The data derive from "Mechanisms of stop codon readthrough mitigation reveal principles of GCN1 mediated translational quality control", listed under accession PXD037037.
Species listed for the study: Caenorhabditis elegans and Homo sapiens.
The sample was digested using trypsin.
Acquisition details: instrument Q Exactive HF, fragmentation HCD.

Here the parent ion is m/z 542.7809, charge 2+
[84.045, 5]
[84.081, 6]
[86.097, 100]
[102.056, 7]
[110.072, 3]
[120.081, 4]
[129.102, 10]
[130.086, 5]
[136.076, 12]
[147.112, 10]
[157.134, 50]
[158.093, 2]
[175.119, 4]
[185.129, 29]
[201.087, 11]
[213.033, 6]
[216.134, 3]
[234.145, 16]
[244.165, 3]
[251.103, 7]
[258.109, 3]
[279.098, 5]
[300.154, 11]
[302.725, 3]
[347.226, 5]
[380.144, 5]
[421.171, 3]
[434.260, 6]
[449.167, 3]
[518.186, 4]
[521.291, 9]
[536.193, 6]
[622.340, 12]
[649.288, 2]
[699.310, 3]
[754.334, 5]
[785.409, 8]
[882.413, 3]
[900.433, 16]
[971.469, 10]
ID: LADYTSSISK
Match confidence: 0.99
Close rivals: none close
Modifications: none | Molecular formula: C47H77N11O18 | Monoisotopic mass: 1083.5448 Da | Precursor mass error: +2.2 ppm | Bond coverage: 9 of 9 | Protein match: CUB-like domain-containing protein (CELE_K08D8.6, G5ECH9) | Protein positions: 318-327 | Precursor neutral mass: 1083.547 Da | Residues whose order the peaks leave open: none
Ions assigned:
[84.045, 5] unknown
[84.081, 6] immonium K-NH3
[86.097, 100] immonium L/I
[102.056, 7] unknown
[110.072, 3] unknown
[120.081, 4] unknown
[129.102, 10] y1-H2O
[130.086, 5] y1-NH3
[136.076, 12] immonium Y
[147.112, 10] y1
[157.134, 50] a2
[158.093, 2] unknown
[175.119, 4] unknown
[185.129, 29] b2
[201.087, 11] unknown
[213.033, 6] unknown
[216.134, 3] y2-H2O
[234.145, 16] y2
[244.165, 3] unknown
[251.103, 7] int. DY-CO
[258.109, 3] unknown
[279.098, 5] int. DY
[300.154, 11] b3
[302.725, 3] unknown
[347.226, 5] y3
[380.144, 5] int. DYT
[421.171, 3] unknown
[434.260, 6] y4
[449.167, 3] unknown
[518.186, 4] unknown
[521.291, 9] y5
[536.193, 6] unknown
[622.340, 12] y6
[649.288, 2] unknown
[699.310, 3] unknown
[754.334, 5] unknown
[785.409, 8] y7
[882.413, 3] y8-H2O
[900.433, 16] y8
[971.469, 10] y9